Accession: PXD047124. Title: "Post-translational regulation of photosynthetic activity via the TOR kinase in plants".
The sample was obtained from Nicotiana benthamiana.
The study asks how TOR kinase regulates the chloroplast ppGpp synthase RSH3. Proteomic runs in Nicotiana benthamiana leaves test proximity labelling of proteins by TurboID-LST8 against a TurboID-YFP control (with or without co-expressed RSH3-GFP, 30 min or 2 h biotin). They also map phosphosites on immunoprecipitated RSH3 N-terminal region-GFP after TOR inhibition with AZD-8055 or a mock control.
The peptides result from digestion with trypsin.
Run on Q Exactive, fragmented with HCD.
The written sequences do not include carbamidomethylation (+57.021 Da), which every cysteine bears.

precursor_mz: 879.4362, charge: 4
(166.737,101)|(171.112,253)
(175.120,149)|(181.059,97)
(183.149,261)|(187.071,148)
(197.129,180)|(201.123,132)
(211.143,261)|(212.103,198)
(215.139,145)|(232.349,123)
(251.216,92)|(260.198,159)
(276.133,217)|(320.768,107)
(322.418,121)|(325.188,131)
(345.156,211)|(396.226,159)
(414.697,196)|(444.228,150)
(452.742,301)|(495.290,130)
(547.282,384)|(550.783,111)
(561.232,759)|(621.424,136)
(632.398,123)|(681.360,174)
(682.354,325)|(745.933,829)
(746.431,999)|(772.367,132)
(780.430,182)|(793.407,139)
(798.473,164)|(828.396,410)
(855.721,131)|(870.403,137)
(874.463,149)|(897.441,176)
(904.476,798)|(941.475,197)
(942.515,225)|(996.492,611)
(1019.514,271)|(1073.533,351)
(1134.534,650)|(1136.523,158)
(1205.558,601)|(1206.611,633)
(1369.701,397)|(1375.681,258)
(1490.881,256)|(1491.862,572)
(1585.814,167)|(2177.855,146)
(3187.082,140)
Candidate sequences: {"VAGGPLGEVTDPLYPGGSFDPLGLADDPEAFAELK": "90%"}
Theoretical neutral mass: 3513.7191 Da | Precursor error: -1.0 ppm | Cleavages seen: 13 of 34 | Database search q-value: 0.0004 | Observed mass: 3513.716 Da
Annotation:
(166.737,101) [none]|(171.112,253) [b(2)]
(175.120,149) [none]|(181.059,97) [none]
(183.149,261) [none]|(187.071,148) [none]
(197.129,180) [none]|(201.123,132) [none]
(211.143,261) [none]|(212.103,198) [internal-GGP]
(215.139,145) [none]|(232.349,123) [none]
(251.216,92) [none]|(260.198,159) [y(2)]
(276.133,217) [none]|(320.768,107) [none]
(322.418,121) [none]|(325.188,131) [internal-GGPL]
(345.156,211) [none]|(396.226,159) [none]
(414.697,196) [none]|(444.228,150) [y(8)-NH3++]
(452.742,301) [y(8)++]|(495.290,130) [b(6)]
(547.282,384) [none]|(550.783,111) [none]
(561.232,759) [internal-PGGSFD]|(621.424,136) [none]
(632.398,123) [none]|(681.360,174) [b(8)]
(682.354,325) [none]|(745.933,829) [none]
(746.431,999) [none]|(772.367,132) [none]
(780.430,182) [b(9)]|(793.407,139) [y(15)++]
(798.473,164) [none]|(828.396,410) [none]
(855.721,131) [none]|(870.403,137) [none]
(874.463,149) [none]|(897.441,176) [none]
(904.476,798) [y(8)]|(941.475,197) [none]
(942.515,225) [none]|(996.492,611) [b(11)]
(1019.514,271) [y(9)]|(1073.533,351) [y(21)++]
(1134.534,650) [y(10)]|(1136.523,158) [none]
(1205.558,601) [y(11)]|(1206.611,633) [none]
(1369.701,397) [b(14)]|(1375.681,258) [y(13)]
(1490.881,256) [none]|(1491.862,572) [none]
(1585.814,167) [y(15)]|(2177.855,146) [none]
(3187.082,140) [none]